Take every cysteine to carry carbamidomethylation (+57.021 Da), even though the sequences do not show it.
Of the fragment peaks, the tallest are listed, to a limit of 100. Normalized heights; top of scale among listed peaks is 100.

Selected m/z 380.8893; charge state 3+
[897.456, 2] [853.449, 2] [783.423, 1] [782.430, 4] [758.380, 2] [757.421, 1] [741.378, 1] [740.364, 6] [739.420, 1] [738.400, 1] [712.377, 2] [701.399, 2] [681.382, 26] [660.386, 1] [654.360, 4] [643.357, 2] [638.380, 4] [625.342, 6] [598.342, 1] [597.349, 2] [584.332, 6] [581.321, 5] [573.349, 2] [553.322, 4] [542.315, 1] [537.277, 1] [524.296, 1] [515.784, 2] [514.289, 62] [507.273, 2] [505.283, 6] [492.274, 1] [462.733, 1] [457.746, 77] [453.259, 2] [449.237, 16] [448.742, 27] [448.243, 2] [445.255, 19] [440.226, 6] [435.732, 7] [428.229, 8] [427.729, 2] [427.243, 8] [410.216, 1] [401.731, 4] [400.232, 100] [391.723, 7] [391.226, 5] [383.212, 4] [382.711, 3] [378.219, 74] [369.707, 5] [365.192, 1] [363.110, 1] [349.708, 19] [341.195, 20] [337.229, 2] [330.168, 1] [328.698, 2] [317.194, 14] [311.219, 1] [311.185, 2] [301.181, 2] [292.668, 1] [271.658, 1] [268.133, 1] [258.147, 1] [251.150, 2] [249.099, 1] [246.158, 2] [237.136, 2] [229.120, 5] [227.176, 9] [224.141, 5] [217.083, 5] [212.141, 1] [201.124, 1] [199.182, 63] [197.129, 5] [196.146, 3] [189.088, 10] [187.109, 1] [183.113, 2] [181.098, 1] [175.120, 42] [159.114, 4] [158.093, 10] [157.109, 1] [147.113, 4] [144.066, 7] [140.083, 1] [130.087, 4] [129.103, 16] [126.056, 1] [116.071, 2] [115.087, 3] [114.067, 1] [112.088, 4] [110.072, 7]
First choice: LLDTPRQAAR
Probability correct: 99%
Mods: none | Chemical formula: C48H85N17O15 | Calculated monoisotopic mass: 1139.6411 Da | Precursor mass error: +4.3 ppm | Matched intensity: 70% | Cleavages seen: 9 of 9 | From protein: Centrosomal protein of 76 kDa (CEP76, Q8TAP6) | Protein positions: 332-341 | Organism: Homo sapiens | Neutral mass: 1139.646 Da | Residues the ladder does not order: none
Identified fragments: 175.120 is y_1, 246.158 is y_2, 317.194 is y_3, 445.255 is y_4, 301.181 is y_5++, 349.708 is y_6++, 400.232 is y_7++, 457.746 is y_8++, 514.289 is y_9++, 227.176 is b_2, 157.109 is y_1-H2O, 158.093 is y_1-NH3, 427.243 is y_4-H2O, 428.229 is y_4-NH3, 584.332 is y_5-NH3, 292.668 is y_5-NH3++, 681.382 is y_6-NH3, 341.195 is y_6-NH3++, 782.430 is y_7-NH3, 391.226 is y_7-H2O++, 391.723 is y_7-NH3++, 897.456 is y_8-NH3, 448.742 is y_8-H2O++, 449.237 is y_8-NH3++, 505.283 is y_9-H2O++, 199.182 is a_2, 189.088 is internal DT-CO, 201.124 is internal LD-CO, 217.083 is internal DT, 229.120 is internal LD, 330.168 is internal LDT, 453.259 is internal PRQA, 524.296 is internal PRQAA, 112.088 is imm. R-NH3

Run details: Organism: Homo sapiens. Proteins were subjected to digestion with trypsin. Fragmentation technique: HCD.